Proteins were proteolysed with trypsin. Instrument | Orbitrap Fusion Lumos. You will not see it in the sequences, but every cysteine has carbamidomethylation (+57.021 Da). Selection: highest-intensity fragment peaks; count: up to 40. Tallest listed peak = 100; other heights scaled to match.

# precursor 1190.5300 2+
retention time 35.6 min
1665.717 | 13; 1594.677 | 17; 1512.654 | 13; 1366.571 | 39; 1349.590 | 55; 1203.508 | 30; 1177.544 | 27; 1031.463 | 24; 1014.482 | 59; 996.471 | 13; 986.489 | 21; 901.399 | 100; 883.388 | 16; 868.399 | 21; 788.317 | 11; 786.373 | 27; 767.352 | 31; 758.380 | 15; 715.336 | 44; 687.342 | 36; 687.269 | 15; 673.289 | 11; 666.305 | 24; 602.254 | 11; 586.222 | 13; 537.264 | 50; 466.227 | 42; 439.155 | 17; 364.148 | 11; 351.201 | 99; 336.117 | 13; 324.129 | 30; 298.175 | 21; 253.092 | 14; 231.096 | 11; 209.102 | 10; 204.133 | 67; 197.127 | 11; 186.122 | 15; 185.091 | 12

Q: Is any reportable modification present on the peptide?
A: No modification to report.

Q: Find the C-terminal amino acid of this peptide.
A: Lysine, symbol K.

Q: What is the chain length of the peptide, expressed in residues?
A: It has 21 residues.

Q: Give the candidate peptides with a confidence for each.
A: ITTFDHADIYGDYTTEADFGK
How sure: 0.99

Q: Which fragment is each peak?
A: 901.399 is b8 | 351.201 is y3 | 204.133 is y2 | 1014.482 is b9 | 1349.590 is b12 | 537.264 is y5 | 715.336 is b6 | 466.227 is y4 | 1366.571 is y12 | 687.342 is a6 | 767.352 is y7 | 324.129 is internal-DHA | 1203.508 is y11 | 1177.544 is b10 | 786.373 is b7 | 666.305 is y6 | 1031.463 is y9 | 868.399 is y8 | 986.489 is a9 | 298.175 is b3-H2O | 1594.677 is y14 | 439.155 is internal-DHAD | 883.388 is b8-H2O | 758.380 is a7 | 186.122 is y2-H2O | 253.092 is internal-DH | 1512.654 is b13 | 996.471 is b9-H2O | 1665.717 is y15 | 336.117 is internal-YGD | 231.096 is internal-TE | 602.254 is y11^2+ | 197.127 is b2-H2O | 364.148 is internal-TFD | 209.102 is internal-HA

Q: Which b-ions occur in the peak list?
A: b6, b7, b8, b9, b10, b12 and b13.